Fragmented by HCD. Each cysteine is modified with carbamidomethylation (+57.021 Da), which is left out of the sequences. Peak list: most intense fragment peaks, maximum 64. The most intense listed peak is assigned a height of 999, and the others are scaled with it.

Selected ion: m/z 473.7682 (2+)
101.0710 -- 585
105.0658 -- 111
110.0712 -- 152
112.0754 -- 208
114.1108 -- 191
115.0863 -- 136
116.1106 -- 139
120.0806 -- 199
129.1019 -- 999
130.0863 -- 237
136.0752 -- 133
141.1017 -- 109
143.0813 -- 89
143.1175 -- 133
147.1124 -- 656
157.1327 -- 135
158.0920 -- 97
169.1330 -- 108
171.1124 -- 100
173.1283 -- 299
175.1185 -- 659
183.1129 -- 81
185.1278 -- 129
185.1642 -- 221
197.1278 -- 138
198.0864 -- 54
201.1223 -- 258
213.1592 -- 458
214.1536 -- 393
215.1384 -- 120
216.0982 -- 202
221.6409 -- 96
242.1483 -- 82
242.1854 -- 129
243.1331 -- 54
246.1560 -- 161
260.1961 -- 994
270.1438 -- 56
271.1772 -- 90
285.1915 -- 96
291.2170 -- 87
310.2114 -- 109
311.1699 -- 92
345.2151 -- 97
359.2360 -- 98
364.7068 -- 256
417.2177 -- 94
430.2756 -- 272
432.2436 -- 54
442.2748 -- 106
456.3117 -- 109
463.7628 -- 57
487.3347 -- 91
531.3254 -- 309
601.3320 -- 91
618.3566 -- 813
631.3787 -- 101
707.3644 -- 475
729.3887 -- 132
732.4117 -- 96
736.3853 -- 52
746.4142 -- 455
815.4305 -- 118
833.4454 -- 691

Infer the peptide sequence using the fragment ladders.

The precursor ion (m/z 473.7682, charge 2+) has a neutral mass of 945.522 Da.

With water plus a proton (19.018) as the starting point, the y ladder from the C-terminus reads:
y1 175.1185: +156.1007 = R
y2 246.1560: +71.0375 = A
y3 359.2360: +113.0800 = L/I
y4 430.2756: +71.0396 = A
y5 531.3254: +101.0498 = T
y6 618.3566: +87.0312 = S
y7 746.4142: +128.0576 = Q
y8 833.4454: +87.0312 = S
The gap from the last y ion to the whole peptide (MH+) is 113.08, which corresponds to L/I

The matching sequence is ISQSTALAR, which has a calculated mass of 945.524 Da. Caveat: nothing in these steps tells L from I.

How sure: confident
Peak assignments: 101.0710: Q immonium, 158.0920: y1-NH3, 173.1283: a2, 175.1185: y1, 183.1129: b2-H2O, 201.1223: b2, 246.1560: y2, 311.1699: b3-H2O, 359.2360: y3, 364.7068: y7-H2O++, 430.2756: y4, 531.3254: y5, 601.3320: y6-NH3, 618.3566: y6, 729.3887: y7-NH3, 746.4142: y7, 815.4305: y8-H2O, 833.4454: y8